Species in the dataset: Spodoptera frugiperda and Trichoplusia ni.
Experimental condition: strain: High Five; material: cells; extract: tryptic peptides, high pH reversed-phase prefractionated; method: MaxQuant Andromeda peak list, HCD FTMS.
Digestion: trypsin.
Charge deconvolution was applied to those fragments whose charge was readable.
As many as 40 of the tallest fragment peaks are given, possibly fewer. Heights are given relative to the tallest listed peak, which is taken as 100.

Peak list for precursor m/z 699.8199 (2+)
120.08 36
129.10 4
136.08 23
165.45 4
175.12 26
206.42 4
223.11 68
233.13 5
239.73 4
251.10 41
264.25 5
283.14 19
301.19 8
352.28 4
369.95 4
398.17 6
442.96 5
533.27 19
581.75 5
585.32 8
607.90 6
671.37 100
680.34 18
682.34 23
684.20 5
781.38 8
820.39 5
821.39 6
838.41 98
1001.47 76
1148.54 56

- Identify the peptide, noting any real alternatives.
  - SYFYGTFATADR (confidence 0.99)

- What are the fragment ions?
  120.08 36 immonium F
129.10 4 unknown
136.08 23 immonium Y
165.45 4 unknown
175.12 26 y(1)
206.42 4 unknown
223.11 68 a(2)
233.13 5 unknown
239.73 4 unknown
251.10 41 b(2)
264.25 5 unknown
283.14 19 unknown
301.19 8 unknown
352.28 4 unknown
369.95 4 unknown
398.17 6 b(3)
442.96 5 unknown
533.27 19 y(5)
581.75 5 unknown
585.32 8 unknown
607.90 6 unknown
671.37 100 unknown
680.34 18 y(6)
682.34 23 unknown
684.20 5 unknown
781.38 8 y(7)
820.39 5 y(8)-H2O
821.39 6 unknown
838.41 98 y(8)
1001.47 76 y(9)
1148.54 56 y(10)

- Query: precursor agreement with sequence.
  m/z (calc) = 699.8199; error = 0.0 ppm.

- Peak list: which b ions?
  b2 and b3.

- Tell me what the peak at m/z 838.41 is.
  m/z 838.41 is due to y(8), that is, the last 8 residues (GTFATADR), charge 1+.

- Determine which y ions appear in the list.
  y1, y5, y6, y7, y8, y9 and y10.